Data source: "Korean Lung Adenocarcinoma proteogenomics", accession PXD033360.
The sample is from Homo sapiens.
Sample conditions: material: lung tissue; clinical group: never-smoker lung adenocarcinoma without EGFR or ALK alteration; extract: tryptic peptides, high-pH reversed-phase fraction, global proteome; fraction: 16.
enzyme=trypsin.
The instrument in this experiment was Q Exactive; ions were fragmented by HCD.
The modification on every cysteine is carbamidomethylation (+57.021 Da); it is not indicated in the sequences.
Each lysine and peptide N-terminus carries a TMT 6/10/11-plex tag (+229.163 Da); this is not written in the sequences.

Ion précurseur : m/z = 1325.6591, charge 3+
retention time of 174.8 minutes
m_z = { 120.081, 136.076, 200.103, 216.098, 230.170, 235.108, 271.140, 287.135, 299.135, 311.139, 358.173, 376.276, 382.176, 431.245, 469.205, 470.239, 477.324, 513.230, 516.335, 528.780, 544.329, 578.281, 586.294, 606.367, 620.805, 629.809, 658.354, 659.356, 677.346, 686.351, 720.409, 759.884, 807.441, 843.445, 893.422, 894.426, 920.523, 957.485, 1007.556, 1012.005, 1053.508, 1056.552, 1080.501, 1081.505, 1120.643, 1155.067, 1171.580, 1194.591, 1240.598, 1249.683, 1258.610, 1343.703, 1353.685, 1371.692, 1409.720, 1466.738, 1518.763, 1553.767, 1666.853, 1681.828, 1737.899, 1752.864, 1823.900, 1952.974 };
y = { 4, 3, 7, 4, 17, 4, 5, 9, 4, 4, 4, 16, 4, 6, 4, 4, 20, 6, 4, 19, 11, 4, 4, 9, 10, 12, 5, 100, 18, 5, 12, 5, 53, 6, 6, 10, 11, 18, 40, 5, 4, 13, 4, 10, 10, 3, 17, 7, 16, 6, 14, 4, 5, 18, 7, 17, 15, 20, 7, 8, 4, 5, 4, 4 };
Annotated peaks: 376.28 is y1 +K; 477.32 is y2 +T; 606.37 is y3 +E; 720.41 is y4 +N; 807.44 is y5 +S; 920.52 is y6 +I; 1007.56 is y7 +S; 1120.64 is y8 +I; 1249.68 is y9 +E; 1409.72 is y10 +C; 1466.74 is y11 +G; 1553.77 is y12 +S; 1666.85 is y13 +L; 1737.90 is y14 +A; 1952.97 is y16 +SQ; 431.25 is b2 +SN; 544.33 is b3 +L; 659.36 is b4 +D; 843.45 is b6 +PS; 957.49 is b7 +N; 1056.55 is b8 +V; 1171.58 is b9 +D; 1258.61 is b10 +S; 1371.69 is b11 +L; 1518.76 is b12 +F; 1681.83 is b13 +Y; 1752.86 is b14 +A; 1823.90 is b15 +A; 1240.60 is b10-H2O; 1353.69 is b11-H2O; 516.34 is a3; 1343.70 is a11; 200.10 is int AQ; 216.10 is int SQ; 235.11 is int YA; 271.14 is int AAQ; 287.14 is int QAS; 299.14 is int PSN; 311.14 is int FY; 358.17 is int AQAS; 382.18 is int FYA; 513.23 is int PSNVD; 120.08 is imm F; 136.08 is imm Y; 230.17 is intact tag
Peptide candidates: {"SNLDPSNVDSLFYAAQASQALSGCEISISNETK": 0.99}
Modifications: only the fixed ones | Formula: C164[13C]8H274N42[15N]2O61S | Monoisotopic mass: 3973.9621 Da | Bond coverage: 28 of 32 | Organism: Homo sapiens